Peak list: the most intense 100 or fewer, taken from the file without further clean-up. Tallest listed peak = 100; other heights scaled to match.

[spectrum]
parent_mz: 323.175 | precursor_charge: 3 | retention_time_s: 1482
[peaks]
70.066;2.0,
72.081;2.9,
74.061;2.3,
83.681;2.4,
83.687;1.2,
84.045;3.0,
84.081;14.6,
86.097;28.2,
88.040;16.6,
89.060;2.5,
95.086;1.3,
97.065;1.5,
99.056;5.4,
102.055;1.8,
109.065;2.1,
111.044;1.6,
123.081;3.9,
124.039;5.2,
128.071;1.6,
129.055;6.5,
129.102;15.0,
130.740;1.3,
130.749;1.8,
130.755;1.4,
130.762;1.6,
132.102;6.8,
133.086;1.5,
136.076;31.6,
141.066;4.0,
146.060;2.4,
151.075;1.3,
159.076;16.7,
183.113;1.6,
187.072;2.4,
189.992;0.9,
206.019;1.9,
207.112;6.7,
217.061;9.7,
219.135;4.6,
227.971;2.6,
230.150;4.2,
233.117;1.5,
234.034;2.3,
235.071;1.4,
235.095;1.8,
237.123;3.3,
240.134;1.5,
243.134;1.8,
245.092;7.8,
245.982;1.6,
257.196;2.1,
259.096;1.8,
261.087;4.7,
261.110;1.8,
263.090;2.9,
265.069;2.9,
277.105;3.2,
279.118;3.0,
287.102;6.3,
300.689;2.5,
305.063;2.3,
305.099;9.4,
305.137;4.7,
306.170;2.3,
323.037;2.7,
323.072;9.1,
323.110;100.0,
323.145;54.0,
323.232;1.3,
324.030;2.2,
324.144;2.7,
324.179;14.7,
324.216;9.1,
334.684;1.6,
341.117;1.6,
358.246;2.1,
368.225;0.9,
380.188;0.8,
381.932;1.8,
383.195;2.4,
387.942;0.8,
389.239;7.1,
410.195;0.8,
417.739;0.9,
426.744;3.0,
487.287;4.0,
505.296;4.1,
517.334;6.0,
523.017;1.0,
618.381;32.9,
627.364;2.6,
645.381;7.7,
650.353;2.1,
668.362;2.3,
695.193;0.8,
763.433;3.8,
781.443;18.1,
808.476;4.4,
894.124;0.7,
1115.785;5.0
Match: DAYTKKEL, probability 0.99
Mods: none
Monoisotopic mass: 966.5022 Da
Backbone bonds with an ion: 6 of 7
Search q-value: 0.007
Protein: Talin-1 (TLN1, Q9Y490)
Measured neutral mass: 966.503 Da
Matched peaks: imm T = 74.061; imm E-H2O = 84.045; imm K-NH3 = 84.081; imm L/I = 86.097; a1 = 88.040; imm E = 102.055; y1 = 132.102; imm Y = 136.076; a2 = 159.076; b2 = 187.072; int TK = 230.150; y2-H2O = 243.134; int KK = 257.196; y5-H2O++ = 300.689; int TKK = 358.246; y3 = 389.239; b7-NH3++ = 410.195; y7-H2O++ = 417.739; y7++ = 426.744; int TKKE = 487.287; y4 = 517.334; y5 = 618.381; y6-H2O = 763.433; y6 = 781.443

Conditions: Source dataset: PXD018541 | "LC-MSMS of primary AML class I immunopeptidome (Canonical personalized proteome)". The sample is from Homo sapiens. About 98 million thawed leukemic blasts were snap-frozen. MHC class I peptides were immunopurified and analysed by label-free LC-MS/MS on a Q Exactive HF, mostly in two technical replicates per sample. Experimental condition: material: leukemic blasts; clinical group: acute myeloid leukemia; extract: MHC class I peptides. Digestion: none; peptides measured without protease treatment. For these measurements the instrument was Q Exactive HF.